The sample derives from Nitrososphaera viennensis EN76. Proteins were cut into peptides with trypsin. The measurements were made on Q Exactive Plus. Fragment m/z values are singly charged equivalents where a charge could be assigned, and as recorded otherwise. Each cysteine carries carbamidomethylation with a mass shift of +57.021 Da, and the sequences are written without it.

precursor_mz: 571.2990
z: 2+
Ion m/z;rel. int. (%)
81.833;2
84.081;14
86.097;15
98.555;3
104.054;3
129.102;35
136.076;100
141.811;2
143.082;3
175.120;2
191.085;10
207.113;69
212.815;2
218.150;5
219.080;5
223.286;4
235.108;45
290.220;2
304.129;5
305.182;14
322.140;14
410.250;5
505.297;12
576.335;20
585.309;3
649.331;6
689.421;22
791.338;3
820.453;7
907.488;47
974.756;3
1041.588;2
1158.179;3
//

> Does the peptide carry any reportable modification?
No, nothing to report.

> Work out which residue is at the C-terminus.
K, that is, lysine.

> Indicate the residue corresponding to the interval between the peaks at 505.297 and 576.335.
The difference is 71.038, which corresponds to alanine (A), residue mass 71.037.

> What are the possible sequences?
YASMLASLSAK
Match probability: 0.99

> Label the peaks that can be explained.
K-NH3 immonium 84.08
L/I immonium 86.10
M immonium 104.05
y1-H2O 129.10
Y immonium 136.08
int(SM-CO) 191.09
a2 207.11
y2 218.15
int(SM) 219.08
b2 235.11
b3-H2O 304.13
y3 305.18
b3 322.14
y5 505.30
y6 576.34
y7 689.42
y8 820.45
y9 907.49

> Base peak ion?
Ion Y immonium is the peak at m/z 136.076: the immonium ion of tyrosine.

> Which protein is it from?
Uridylate kinase (pyrH, A0A060HNM3), residues 30 to 40.

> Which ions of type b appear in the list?
b2 and b3.